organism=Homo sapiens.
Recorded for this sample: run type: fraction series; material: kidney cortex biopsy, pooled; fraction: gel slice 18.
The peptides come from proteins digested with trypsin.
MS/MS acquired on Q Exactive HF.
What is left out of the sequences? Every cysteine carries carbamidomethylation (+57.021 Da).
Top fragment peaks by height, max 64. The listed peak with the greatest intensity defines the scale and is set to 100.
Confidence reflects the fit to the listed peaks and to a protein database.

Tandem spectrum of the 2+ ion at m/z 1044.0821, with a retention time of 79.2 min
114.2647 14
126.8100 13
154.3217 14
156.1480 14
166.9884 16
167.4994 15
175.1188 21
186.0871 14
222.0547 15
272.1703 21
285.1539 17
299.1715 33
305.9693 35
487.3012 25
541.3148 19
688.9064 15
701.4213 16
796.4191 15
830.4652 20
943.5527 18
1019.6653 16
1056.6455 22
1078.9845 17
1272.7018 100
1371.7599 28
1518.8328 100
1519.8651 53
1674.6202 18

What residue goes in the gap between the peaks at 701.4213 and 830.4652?
The two peaks differ by 129.0439; this matches glutamate (E), residue mass 129.0426.

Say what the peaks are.
y(1)+ at 175.1188; y(4)+ at 487.3012; y(6)+ at 701.4213; y(7)+ at 830.4652; y(8)+ at 943.5527; y(9)+ at 1056.6455; y(11)+ at 1272.7018; y(12)+ at 1371.7599; y(13)+ at 1518.8328; b(2)+ at 186.0871; b(3)+ at 299.1715; int LGN at 285.1539

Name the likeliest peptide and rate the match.
NALGNVFVSELLETLAQLR, confident, 99%

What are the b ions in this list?
b2 and b3.

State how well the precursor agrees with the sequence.
The m/z calculates to 1044.0784, so the error is +3.5 ppm.

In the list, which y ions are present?
y1, y4, y6, y7, y8, y9, y11, y12 and y13.